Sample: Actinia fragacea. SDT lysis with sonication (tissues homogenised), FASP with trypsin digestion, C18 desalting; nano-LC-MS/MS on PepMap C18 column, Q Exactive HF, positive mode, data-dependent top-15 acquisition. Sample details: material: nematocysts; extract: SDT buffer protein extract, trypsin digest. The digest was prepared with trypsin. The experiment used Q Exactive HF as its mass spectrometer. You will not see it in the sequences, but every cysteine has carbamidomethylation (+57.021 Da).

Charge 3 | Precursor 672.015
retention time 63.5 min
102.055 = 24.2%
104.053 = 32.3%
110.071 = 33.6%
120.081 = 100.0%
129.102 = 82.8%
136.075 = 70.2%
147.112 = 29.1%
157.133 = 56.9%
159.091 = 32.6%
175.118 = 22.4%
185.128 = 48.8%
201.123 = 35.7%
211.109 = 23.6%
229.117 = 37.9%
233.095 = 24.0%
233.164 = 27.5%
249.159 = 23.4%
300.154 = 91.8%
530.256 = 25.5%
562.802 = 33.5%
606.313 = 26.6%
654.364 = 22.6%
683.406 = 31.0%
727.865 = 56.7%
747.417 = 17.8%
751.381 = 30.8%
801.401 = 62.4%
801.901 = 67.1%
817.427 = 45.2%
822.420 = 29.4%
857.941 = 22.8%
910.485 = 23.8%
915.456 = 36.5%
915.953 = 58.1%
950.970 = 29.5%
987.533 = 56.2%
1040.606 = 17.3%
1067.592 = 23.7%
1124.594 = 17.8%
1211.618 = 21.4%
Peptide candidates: {"LADLFGWSHGIYGHITAR": "99%"}
Monoisotopic mass: 2013.0221 Da
Intensity explained: 70%
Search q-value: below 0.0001
Peak assignments: imm. H = 110.071 | imm. F = 120.081 | imm. Y = 136.075 | a_2 = 157.133 | imm. W = 159.091 | y_1 = 175.118 | b_2 = 185.128 | DL-CO internal = 201.123 | DL internal = 229.117 | b_3 = 300.154 | y_10++ = 562.802 | y_11++ = 606.313 | y_6 = 654.364 | y_13++ = 727.865 | y_14++ = 801.401 | y_14++ isotope = 801.901 | y_7 = 817.427 | y_15++ = 857.941 | y_16++ = 915.456 | y_16++ isotope = 915.953 | y_17++ = 950.970 | y_9 = 987.533 | y_10 = 1124.594 | y_11 = 1211.618